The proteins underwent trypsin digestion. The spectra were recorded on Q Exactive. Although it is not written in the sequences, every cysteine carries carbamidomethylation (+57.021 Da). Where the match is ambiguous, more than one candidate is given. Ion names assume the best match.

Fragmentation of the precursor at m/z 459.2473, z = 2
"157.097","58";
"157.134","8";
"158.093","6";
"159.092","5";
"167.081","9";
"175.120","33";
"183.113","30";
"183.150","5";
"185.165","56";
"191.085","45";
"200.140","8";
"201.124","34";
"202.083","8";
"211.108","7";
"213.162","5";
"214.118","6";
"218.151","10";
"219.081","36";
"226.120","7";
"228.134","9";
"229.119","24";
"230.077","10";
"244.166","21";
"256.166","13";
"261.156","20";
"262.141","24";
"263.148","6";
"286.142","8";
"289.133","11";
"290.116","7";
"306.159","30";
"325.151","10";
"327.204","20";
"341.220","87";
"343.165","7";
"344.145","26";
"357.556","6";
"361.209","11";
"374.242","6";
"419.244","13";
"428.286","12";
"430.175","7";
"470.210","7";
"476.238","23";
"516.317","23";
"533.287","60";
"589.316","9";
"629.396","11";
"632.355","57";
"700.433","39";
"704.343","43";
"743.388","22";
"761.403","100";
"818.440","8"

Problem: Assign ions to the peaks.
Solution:
  175.120 y1
  306.159 y2
  419.244 y3
  533.287 y4
  632.355 y5
  761.403 y6
  157.097 b2
  286.142 b3
  158.093 y1-NH3
  289.133 y2-NH3
  327.204 internal VNI

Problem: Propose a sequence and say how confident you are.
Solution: GVEVNIMR
Chance of being right: 99%

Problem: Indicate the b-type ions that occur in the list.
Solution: b2 and b3.

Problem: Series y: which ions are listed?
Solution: y1, y2, y3, y4, y5 and y6.